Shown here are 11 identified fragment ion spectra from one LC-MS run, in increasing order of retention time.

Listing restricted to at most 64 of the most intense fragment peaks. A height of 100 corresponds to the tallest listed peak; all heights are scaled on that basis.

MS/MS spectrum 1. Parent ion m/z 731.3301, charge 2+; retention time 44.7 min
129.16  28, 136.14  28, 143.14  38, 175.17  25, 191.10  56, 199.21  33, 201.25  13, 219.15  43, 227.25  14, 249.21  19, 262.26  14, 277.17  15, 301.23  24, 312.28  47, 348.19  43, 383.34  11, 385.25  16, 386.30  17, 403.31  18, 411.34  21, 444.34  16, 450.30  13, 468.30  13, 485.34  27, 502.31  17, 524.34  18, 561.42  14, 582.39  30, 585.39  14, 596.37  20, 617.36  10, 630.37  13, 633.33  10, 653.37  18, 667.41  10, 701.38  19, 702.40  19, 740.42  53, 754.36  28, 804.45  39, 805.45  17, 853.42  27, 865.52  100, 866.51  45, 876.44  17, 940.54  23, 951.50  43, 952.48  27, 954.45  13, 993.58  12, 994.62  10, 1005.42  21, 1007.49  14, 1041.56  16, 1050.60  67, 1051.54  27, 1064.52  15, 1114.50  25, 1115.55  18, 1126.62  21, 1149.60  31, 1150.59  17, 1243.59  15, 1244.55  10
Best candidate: SMEYFCAQVQQK
Match confidence: 90%
Interpreted peaks: 129.16 [y1-18] | 136.14 [imm(Y)] | 191.10 [a2] | 219.15 [b2] | 348.19 [b3] | 385.25 [y3-18] | 403.31 [y3] | 485.34 [y4-17] | 502.31 [y4] | 630.37 [y5] | 701.38 [y6] | 804.45 [y7] | 805.45 [y7 13C] | 951.50 [y8] | 952.48 [y8 13C] | 1114.50 [y9] | 1115.55 [y9 13C] | 1243.59 [y10] | 1244.55 [y10 13C]

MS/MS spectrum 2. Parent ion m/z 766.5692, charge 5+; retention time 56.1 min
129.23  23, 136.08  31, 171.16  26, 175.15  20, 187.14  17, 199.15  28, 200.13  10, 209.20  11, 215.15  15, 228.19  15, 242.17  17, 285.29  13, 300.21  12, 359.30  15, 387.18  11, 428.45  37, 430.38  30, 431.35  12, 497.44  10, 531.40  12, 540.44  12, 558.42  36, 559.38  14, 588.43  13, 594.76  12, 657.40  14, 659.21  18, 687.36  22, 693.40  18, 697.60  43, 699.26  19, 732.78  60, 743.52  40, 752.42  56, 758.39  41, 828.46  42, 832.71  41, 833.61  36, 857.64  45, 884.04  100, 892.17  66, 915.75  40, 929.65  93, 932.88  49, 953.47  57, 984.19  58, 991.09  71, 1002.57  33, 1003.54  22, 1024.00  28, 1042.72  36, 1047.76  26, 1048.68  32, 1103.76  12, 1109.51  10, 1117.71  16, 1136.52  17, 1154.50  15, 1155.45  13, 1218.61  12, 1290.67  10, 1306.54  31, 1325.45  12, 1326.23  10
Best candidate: VCPTCQQVLAHGDASSHQALHAARDDDFPSLQAIAR
Match confidence: 90%
Interpreted peaks: 175.15 [y1] | 228.19 [y2-18] | 300.21 [b3] | 359.30 [y3] | 428.45 [y8^2] | 430.38 [y4] | 540.44 [y5-18] | 558.42 [y5] | 559.38 [y5 13C] | 699.26 [y19^3] | 752.42 [y13^2 or b22^3] | 758.39 [y7] | 828.46 [b24^3] | 884.04 [y25^3] | 892.17 [y16^2] | 929.65 [y26^3] | 953.47 [y27^3] | 984.19 [y18^2] | 991.09 [y28^3] | 1002.57 [y9] | 1003.54 [y9 13C] | 1024.00 [b20^2 or y29^3] | 1109.51 [y31^3] | 1117.71 [y10] | 1325.45 [y25^2]

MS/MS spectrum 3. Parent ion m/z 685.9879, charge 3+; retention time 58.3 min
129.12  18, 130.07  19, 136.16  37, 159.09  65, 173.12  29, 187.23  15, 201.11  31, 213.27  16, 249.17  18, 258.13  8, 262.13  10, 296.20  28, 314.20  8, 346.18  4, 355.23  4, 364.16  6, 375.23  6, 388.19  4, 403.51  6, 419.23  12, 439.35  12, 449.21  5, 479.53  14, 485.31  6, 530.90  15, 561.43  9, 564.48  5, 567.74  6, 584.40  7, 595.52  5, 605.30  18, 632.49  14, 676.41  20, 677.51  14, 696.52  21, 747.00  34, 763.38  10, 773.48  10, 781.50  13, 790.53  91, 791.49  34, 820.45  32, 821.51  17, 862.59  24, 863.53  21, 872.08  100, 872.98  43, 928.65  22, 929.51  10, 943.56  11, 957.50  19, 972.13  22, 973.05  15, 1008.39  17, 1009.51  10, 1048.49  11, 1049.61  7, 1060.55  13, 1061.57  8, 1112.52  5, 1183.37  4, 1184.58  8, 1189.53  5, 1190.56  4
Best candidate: LSIYSTSDCEHGMASVISR
Match confidence: 90%
Interpreted peaks: 136.16 [imm(Y)] | 173.12 [a2] | 201.11 [b2] | 262.13 [y2] | 296.20 [b3-18] | 314.20 [b3] | 375.23 [y3] | 449.21 [a4] | 479.53 [y9^2] | 561.43 [y5] | 564.48 [b5] | 595.52 [y11^2] | 632.49 [y6] | 696.52 [y13^2] | 747.00 [y14^2] | 763.38 [y7] | 781.50 [y15-18^2] | 790.53 [y15^2] | 820.45 [y8] | 821.51 [y8 13C] | 872.08 [y16^2] | 928.65 [y17^2] | 957.50 [y9] | 972.13 [y18^2] | 1189.53 [y11] | 1190.56 [y11 13C]

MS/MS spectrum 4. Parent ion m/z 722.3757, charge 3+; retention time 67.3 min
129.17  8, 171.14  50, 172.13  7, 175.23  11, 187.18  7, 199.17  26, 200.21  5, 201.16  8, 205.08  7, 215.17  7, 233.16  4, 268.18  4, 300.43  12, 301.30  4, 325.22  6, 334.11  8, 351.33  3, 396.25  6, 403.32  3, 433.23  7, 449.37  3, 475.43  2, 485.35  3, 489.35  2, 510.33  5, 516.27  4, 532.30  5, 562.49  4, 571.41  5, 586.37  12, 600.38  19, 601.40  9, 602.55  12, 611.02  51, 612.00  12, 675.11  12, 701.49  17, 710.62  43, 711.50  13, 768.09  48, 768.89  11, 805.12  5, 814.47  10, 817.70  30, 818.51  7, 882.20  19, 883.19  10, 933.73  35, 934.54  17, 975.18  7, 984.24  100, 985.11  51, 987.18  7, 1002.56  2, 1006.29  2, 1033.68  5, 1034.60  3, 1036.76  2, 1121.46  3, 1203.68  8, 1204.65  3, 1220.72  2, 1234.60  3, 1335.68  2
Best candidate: VVTCEVDAQPPELGRPLWR
Match confidence: 90%
Interpreted peaks: 171.14 [a2] | 175.23 [y1] | 199.17 [b2] | 300.43 [b3] | 403.32 [b4] | 449.37 [y7^2] | 532.30 [b5] | 562.49 [y9^2] | 571.41 [y4] | 611.02 [y10^2] | 675.11 [y11^2] | 701.49 [y12-18^2] | 710.62 [y12^2] | 768.09 [y13^2] | 817.70 [y14^2] | 882.20 [y15^2] | 933.73 [y16^2] | 975.18 [y17-18^2] | 984.24 [y17^2] | 987.18 [b18-18^2] | 1033.68 [y18^2] | 1220.72 [y10]

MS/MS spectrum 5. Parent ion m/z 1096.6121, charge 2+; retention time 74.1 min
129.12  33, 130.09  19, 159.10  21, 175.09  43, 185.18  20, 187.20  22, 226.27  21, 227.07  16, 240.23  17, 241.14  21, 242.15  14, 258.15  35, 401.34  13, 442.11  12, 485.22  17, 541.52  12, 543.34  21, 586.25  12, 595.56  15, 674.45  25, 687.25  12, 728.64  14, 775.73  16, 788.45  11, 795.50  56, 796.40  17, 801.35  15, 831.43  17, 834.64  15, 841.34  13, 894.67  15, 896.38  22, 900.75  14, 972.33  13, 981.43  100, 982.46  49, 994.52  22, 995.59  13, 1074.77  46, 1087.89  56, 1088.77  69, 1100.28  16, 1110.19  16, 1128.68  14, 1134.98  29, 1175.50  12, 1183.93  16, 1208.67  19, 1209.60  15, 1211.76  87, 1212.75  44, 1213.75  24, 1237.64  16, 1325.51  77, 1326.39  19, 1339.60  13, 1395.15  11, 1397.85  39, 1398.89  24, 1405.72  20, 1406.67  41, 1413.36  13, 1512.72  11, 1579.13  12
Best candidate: TATLRHDADGQATLLNLLLR
Match confidence: 90%
Theoretical neutral mass: 2191.2073 Da
Precursor error: +1.1 ppm
Matched intensity: 37%
Bond coverage: 7 of 19
Interpreted peaks: 175.09 [y1] | 401.34 [y3] | 543.34 [b5] | 795.50 [b7] | 796.40 [b7 13C] | 894.67 [y16-18^2] | 981.43 [b9] | 982.46 [b9 13C] | 1087.89 [p-18^2] | 1211.76 [y11] | 1212.75 [y11 13C] | 1237.64 [b12] | 1397.85 [y13] | 1398.89 [y13 13C] | 1512.72 [y14]

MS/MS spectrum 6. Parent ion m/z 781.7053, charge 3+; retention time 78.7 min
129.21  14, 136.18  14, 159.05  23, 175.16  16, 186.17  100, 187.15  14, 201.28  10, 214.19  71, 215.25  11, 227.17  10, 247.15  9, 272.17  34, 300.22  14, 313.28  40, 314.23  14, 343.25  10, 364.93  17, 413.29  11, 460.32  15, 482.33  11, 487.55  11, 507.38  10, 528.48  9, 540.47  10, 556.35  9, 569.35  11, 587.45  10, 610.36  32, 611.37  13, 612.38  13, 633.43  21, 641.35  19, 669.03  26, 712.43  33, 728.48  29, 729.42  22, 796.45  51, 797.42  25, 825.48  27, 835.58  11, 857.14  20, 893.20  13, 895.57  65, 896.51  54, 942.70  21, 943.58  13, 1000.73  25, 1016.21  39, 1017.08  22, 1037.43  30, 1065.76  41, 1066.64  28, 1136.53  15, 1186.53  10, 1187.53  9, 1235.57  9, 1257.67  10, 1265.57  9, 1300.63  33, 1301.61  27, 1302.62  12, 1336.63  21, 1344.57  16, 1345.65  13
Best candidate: NVVFVDMGHSAYQVSVCAFNR
Match confidence: 90%
Interpreted peaks: 136.18 [imm(Y)] | 175.16 [y1] | 186.17 [a2] | 214.19 [b2] | 272.17 [y2-17] | 313.28 [b3] | 460.32 [b4] | 507.38 [y4] | 610.36 [y5] | 611.37 [y5 13C] | 796.45 [y7] | 797.42 [y7 13C] | 835.58 [y15^2] | 893.20 [y16^2] | 895.57 [y8] | 942.70 [y17^2] | 1016.21 [y18^2] | 1065.76 [y19^2] | 1186.53 [y10] | 1187.53 [y10 13C] | 1257.67 [y11] | 1344.57 [y12] | 1345.65 [y12 13C]

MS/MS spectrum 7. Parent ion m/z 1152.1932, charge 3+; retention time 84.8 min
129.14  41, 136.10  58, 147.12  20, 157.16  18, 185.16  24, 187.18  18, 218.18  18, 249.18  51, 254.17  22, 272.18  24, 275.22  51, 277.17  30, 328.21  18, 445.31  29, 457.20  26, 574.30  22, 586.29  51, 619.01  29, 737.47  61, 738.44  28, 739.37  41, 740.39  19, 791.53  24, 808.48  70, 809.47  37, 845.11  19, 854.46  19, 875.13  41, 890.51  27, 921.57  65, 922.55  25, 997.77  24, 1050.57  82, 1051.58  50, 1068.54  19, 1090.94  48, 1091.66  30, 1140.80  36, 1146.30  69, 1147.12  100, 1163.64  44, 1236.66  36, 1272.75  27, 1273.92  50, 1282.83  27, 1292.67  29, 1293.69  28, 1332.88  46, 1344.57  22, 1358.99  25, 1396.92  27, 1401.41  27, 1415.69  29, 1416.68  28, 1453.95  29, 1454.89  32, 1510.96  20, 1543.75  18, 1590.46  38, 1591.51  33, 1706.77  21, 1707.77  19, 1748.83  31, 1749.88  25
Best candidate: YLSNAYAREEFASTCPDDEEIELAYEQVAK
Match confidence: 90%
Interpreted peaks: 129.14 [y1-18] | 136.10 [imm(Y)] | 147.12 [y1] | 218.18 [y2] | 249.18 [a2] | 275.22 [b5^2] | 277.17 [b2] | 445.31 [y4] | 574.30 [y5] | 737.47 [y6] | 738.44 [y6 13C] | 791.53 [y7-17] | 808.48 [y7] | 809.47 [y7 13C] | 845.11 [b15-18^2] | 875.13 [y15^2] | 921.57 [y8] | 922.55 [y8 13C] | 1050.57 [y9] | 1051.58 [y9 13C] | 1068.54 [b9] | 1163.64 [y10] | 1292.67 [y11] | 1293.69 [y11 13C] | 1344.57 [b11] | 1415.69 [b12] | 1416.68 [b12 13C] | 1453.95 [y25^2] | 1706.77 [b15] | 1707.77 [b15 13C] | 1748.83 [y15] | 1749.88 [y15 13C]

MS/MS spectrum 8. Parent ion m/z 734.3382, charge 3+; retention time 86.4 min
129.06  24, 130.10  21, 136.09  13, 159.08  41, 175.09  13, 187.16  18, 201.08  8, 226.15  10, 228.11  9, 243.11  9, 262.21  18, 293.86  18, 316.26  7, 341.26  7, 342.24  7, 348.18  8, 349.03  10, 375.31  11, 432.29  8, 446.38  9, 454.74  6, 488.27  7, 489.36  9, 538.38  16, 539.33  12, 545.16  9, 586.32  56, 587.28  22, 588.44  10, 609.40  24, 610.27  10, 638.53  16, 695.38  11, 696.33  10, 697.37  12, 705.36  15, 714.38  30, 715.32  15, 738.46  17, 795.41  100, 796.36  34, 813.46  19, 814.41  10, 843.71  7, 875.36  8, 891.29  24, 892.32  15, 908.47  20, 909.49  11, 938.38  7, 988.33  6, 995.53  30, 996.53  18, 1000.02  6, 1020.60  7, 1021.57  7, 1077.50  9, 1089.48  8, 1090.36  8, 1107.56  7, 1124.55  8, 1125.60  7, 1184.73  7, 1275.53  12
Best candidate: ADPKDFNCWESLGEAYLSR
Match confidence: 90%
Interpreted peaks: 136.09 [imm(Y)] | 159.08 [imm(W)] | 175.09 [y1] | 187.16 [b2] | 262.21 [y2] | 375.31 [y3] | 446.38 [b8^2] | 454.74 [y8^2] | 489.36 [y9-18^2] | 538.38 [y4] | 609.40 [y5] | 610.27 [y5 13C] | 638.53 [b11-18^2] | 738.46 [y6] | 795.41 [y7] | 796.36 [y7 13C] | 891.29 [b8] | 892.32 [b8 13C] | 908.47 [y8] | 909.49 [y8 13C] | 995.53 [y9] | 996.53 [y9 13C] | 1077.50 [b9] | 1107.56 [y10-17] | 1124.55 [y10] | 1275.53 [b11-18]

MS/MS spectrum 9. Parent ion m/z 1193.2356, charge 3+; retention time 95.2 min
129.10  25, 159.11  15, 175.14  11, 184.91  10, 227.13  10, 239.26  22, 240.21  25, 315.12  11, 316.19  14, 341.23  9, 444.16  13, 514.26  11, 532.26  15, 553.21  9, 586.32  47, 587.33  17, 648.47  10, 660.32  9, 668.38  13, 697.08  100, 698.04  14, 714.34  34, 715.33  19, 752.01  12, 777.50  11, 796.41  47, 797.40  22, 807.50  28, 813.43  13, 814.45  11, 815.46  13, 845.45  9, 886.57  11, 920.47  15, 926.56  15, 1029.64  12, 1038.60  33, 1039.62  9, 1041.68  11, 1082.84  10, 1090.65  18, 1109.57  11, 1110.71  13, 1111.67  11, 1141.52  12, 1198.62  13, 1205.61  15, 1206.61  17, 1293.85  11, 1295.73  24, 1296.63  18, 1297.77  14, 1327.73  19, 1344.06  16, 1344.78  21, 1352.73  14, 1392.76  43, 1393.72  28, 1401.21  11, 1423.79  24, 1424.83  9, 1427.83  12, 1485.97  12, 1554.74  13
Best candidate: DGTAYYFHLQTFQGIWEQPPGCPLNTSHLTR
Match confidence: 90%
Interpreted peaks: 159.11 [imm(W)] | 175.14 [y1] | 648.47 [y12^2] | 697.08 [y13^2] | 714.34 [y6] | 715.33 [y6 13C] | 815.46 [b14^2] | 1029.64 [b17^2] | 1038.60 [y9] | 1039.62 [y9 13C] | 1141.52 [y10] | 1198.62 [y11] | 1295.73 [y12] | 1296.63 [y12 13C] | 1392.76 [y13] | 1393.72 [y13 13C] | 1423.79 [b25-18^2] | 1554.74 [b13-18]

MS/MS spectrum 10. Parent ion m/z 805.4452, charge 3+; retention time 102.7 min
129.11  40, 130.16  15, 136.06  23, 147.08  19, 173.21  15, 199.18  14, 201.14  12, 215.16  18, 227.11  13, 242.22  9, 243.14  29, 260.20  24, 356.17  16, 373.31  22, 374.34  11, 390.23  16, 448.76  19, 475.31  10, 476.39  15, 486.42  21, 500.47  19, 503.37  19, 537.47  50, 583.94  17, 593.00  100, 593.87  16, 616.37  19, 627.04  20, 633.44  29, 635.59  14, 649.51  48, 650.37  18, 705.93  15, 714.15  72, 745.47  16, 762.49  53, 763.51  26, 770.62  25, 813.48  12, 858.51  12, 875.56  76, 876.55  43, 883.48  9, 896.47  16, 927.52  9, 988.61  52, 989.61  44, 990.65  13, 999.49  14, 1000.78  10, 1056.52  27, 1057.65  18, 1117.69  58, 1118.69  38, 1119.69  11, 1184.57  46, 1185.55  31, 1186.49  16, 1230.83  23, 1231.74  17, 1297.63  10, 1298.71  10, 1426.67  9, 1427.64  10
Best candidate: KPLHYAADCGQLEILEFLLLK
Match confidence: 90%
Interpreted peaks: 129.11 [y1-18] | 136.06 [imm(Y)] | 147.08 [y1] | 242.22 [y2-18] | 243.14 [y2-17] | 260.20 [y2] | 356.17 [b6^2 or y3-17] | 373.31 [y3] | 448.76 [b8^2] | 476.39 [b4] | 486.42 [y4] | 500.47 [b9^2] | 583.94 [b11-18^2] | 593.00 [b11^2] | 616.37 [y5-17 or y10^2] | 633.44 [y5] | 649.51 [b12^2] | 714.15 [b13^2] | 745.47 [y6-17] | 762.49 [y6] | 763.51 [y6 13C] | 770.62 [b14^2] | 858.51 [y7-17] | 875.56 [y7] | 876.55 [y7 13C] | 896.47 [b8] | 988.61 [y8] | 999.49 [b9] | 1056.52 [b10] | 1057.65 [b10 13C] | 1117.69 [y9] | 1118.69 [y9 13C] | 1184.57 [b11] | 1185.55 [b11 13C] | 1230.83 [y10] | 1231.74 [y10 13C] | 1297.63 [b12] | 1298.71 [b12 13C] | 1426.67 [b13] | 1427.64 [b13 13C]

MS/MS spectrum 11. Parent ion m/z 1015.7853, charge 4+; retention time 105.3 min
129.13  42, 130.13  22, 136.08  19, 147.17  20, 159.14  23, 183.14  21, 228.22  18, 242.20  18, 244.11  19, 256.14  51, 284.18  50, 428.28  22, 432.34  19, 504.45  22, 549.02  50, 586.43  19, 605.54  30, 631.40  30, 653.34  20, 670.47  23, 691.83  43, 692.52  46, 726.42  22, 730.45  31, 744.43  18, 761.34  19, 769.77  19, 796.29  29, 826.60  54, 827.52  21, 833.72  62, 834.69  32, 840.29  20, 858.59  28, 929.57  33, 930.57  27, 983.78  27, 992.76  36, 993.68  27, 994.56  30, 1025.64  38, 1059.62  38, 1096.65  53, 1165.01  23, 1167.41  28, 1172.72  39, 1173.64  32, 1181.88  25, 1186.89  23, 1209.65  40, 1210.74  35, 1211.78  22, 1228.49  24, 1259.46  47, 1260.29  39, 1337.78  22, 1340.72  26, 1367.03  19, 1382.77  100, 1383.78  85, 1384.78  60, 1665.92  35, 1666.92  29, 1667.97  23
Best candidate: KGAGNPQASTLALQSNITQCLLGQPWPLNEAQVQASVVK
Match confidence: 90%
Interpreted peaks: 129.13 [y1-18 or b3^2] | 147.17 [y1] | 159.14 [imm(W)] | 228.22 [y2-18] | 428.28 [b5] | 432.34 [y4] | 549.02 [b12^2] | 605.54 [b13^2] | 631.40 [y6] | 653.34 [b7] | 691.83 [y13^2] | 730.45 [y7] | 826.60 [b17^2] | 833.72 [y15^2] | 858.59 [y8] | 929.57 [y9] | 983.78 [b20-18^2] | 992.76 [b20^2] | 1025.64 [b11] | 1096.65 [b12] | 1172.72 [y11] | 1173.64 [y11 13C] | 1209.65 [b13] | 1210.74 [b13 13C] | 1337.78 [b14] | 1382.77 [y13] | 1383.78 [y13 13C] | 1665.92 [y15] | 1666.92 [y15 13C]

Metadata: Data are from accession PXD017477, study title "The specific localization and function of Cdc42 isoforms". The sample comes from Homo sapiens. Proteins were digested with trypsin. Measured on Orbitrap Fusion (HCD). The fragment scans are low resolution (about ±0.5 m/z).